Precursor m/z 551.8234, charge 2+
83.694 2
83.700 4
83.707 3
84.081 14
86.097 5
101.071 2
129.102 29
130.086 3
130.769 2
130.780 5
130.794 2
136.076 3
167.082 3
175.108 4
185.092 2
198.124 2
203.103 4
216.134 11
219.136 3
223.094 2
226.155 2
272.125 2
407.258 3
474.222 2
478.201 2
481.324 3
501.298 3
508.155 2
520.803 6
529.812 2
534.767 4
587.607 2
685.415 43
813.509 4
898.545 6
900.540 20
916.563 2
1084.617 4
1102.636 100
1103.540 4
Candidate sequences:
1. TTSKPVRKW (prob. 99%)
Mods: none; Elemental formula: C50H83N15O13; Theoretical neutral mass: 1101.6295 Da; Bonds covered: 5 of 8; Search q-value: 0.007; Protein: BBSome complex member BBS7 (BBS7, Q8IWZ6); Organism: Homo sapiens; Neutral mass: 1101.632 Da; Residues the ladder does not order: P5-K8
Marked peaks:
* 84.081 = imm K-NH3
* 175.108 = a2
* 185.092 = b2-H2O
* 203.103 = b2
* 272.125 = b3-H2O
* 407.258 = y6++
* 481.324 = KPVR internal
* 501.298 = y8++
* 685.415 = y5
* 813.509 = y6
* 898.545 = b8
* 900.540 = y7
* 1102.636 = precursor

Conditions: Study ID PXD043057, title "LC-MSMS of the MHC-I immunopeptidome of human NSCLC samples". The sample derives from Homo sapiens. The sample: material: lung tumor tissue; clinical group: non-small cell lung carcinoma; extract: MHC class I immunoprecipitation (W6/32), eluted peptides. Which protease was used? None; the peptides were measured undigested. Spectra from orbitrap.